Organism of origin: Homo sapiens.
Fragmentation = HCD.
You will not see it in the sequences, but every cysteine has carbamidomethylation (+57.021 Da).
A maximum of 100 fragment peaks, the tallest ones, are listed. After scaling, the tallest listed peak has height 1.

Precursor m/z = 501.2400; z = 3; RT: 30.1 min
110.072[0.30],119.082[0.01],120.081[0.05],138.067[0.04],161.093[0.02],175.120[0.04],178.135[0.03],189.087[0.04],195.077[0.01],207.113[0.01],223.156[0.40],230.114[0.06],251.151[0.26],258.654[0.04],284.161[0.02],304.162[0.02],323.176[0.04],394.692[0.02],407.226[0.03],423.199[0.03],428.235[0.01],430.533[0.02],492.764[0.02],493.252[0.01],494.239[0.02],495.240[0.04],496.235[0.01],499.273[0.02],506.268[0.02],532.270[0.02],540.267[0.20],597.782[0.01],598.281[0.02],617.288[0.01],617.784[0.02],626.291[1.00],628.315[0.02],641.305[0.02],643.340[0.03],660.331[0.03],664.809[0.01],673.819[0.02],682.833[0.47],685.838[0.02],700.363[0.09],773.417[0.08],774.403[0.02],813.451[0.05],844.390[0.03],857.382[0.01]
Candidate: HIGDAFSEEANRR 0.90
Modified residues: none; Precursor error: -5.8 ppm; Matched intensity: 81%; Protein's organism: Homo sapiens; Observed mass: 1500.698 Da; Order not fixed by the main ion series: S7-E8, A10-R12
Labelled peaks:
110.072  immonium H
120.081  immonium F
175.120  y1
223.156  a2
251.151  b2
258.654  y4++
323.176  y5++
423.199  b4
428.235  y3-NH3
494.239  b5
495.240  precursor-H2O+++
496.235  y8-NH3++
499.273  y4-NH3
540.267  y9++
597.782  y10++
598.281  y10++ isotope
617.288  y11-H2O++
617.784  y11-NH3++
626.291  y11++
628.315  y5-NH3
641.305  b6
682.833  y12++
844.390  y7-NH3
857.382  b8